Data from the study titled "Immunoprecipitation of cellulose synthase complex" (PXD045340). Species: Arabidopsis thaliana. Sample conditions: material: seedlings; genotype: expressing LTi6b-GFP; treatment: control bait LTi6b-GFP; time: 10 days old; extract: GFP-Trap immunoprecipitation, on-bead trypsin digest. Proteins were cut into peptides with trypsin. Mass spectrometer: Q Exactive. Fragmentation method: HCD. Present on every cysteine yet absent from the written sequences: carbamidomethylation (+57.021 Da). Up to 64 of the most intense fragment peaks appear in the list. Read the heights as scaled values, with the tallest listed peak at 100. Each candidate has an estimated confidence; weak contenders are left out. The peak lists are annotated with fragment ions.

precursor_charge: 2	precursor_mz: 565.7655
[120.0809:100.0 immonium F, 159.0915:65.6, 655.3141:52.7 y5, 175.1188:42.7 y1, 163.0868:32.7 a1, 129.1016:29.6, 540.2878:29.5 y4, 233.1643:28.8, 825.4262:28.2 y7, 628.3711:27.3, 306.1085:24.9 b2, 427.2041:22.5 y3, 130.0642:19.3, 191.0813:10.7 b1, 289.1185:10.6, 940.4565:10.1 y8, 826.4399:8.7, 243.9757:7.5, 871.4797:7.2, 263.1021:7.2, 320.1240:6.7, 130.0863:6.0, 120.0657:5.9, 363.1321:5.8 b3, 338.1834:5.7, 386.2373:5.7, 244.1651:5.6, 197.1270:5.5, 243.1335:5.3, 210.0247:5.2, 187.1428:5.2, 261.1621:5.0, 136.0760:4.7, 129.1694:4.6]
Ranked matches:
* [Carbamyl]-FDGIDLHDR (0.90)
Modifications: carbamylation on the N-terminus; Formula: C48H71N15O17; Backbone bonds with an ion: 7 of 8; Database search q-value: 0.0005